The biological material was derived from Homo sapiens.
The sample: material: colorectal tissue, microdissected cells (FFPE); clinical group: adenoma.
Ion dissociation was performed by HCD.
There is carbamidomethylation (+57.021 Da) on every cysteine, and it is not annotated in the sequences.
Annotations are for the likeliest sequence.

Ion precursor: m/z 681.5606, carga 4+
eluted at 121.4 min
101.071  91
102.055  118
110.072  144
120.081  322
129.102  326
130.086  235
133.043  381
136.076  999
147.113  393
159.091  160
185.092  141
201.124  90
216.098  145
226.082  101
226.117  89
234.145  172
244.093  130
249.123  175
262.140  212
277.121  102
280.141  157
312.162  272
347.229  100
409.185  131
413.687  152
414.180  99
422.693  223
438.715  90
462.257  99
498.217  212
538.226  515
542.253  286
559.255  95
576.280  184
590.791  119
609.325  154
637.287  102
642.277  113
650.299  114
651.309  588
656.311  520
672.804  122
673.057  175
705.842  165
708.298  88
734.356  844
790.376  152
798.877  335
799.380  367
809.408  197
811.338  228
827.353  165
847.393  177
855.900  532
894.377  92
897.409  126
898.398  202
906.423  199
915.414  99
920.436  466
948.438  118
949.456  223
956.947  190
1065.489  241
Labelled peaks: y1 +K (147.113), y2 +D (262.140), y4 +QW (576.280), y9++ (590.791), y10++ +M (656.311), y11++ +V (705.842), y12++ +G (734.356), y13++ +E (798.877), y14++ +N (855.900), y15++ +T (906.423), y16++ +T (956.947), b3 +AAH (280.141), b4 +E (409.185), b5 +E (538.226), b6 +I (651.309), b7 +C (811.338), y1-H2O (129.102), y1-NH3 (130.086), y3-NH3++ (216.098), y4-NH3 (559.255), y7-NH3++ (422.693), y14-NH3++ (847.393), y16-NH3++ (948.438), b8-H2O (894.377), b9-H2O++ (498.217), int. NE-H2O (226.082), int. NE (244.093), immonium Q (101.071), immonium E (102.055), immonium H (110.072), immonium C(cam) (133.043), immonium Y (136.076), immonium W (159.091), y13++ isotope (799.380)
Rank 1: AAHEEICTTNEGVMYRIGDQWDK
Assignment confidence: 99%
PTMs: only the fixed ones
Precursor error: +0.6 ppm
Organism: Homo sapiens
Residues whose order the peaks leave open: A1-H3, Y15-D19, Q20-W21